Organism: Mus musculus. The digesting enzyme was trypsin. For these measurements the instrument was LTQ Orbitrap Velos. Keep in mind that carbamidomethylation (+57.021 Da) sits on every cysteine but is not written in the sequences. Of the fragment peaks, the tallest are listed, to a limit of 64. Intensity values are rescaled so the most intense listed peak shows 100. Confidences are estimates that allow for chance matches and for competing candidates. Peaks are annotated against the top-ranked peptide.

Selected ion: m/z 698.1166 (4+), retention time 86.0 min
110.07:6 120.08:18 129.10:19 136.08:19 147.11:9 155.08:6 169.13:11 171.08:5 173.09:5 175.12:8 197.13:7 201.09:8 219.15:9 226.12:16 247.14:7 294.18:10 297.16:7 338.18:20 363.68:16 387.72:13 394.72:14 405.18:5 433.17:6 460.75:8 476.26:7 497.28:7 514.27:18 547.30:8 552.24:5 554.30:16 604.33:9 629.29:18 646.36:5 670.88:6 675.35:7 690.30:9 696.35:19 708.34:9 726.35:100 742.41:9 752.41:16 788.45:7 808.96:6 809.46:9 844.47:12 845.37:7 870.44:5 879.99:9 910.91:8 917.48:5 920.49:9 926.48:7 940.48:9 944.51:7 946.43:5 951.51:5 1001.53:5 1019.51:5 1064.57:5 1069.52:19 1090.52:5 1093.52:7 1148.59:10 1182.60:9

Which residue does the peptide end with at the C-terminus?
K, lysine.

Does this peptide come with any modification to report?
Yes, the peptide carries deamidation on N20.

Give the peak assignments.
{"147.11": "y1 +K", "294.18": "y2 +F", "514.27": "y4 +GY", "629.29": "y5 +N[+0.9840]", "726.35": "y6 +P", "363.68": "y6++", "940.48": "y8 +TI", "1069.52": "y9 +E", "1182.60": "y10 +I", "870.44": "y15++", "197.13": "b2 +VP", "646.36": "b6", "387.72": "b7++ +Q", "129.10": "y1-H2O", "169.13": "a2", "226.12": "int PQ", "297.16": "int PQA", "433.17": "int PN[+0.9840]GY", "547.30": "int PQAIH", "675.35": "int PQAIHQ", "110.07": "Imm-H", "120.08": "Imm-F", "136.08": "Imm-Y"}

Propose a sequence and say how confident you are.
{"VPQAIHQLYLDSNKIETIPN[+0.9840]GYFK": "99%"}

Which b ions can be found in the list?
b2, b6 and b7.

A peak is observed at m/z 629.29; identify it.
m/z 629.29 is y5: the last 5 residues (NGYFK), charge 1+.

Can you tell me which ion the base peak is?
At m/z 726.35 the ion is y6, which denotes the last 6 residues (PNGYFK), charge 1+.

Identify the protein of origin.
Prolargin (Prelp, Q9JK53), residues 236 to 259.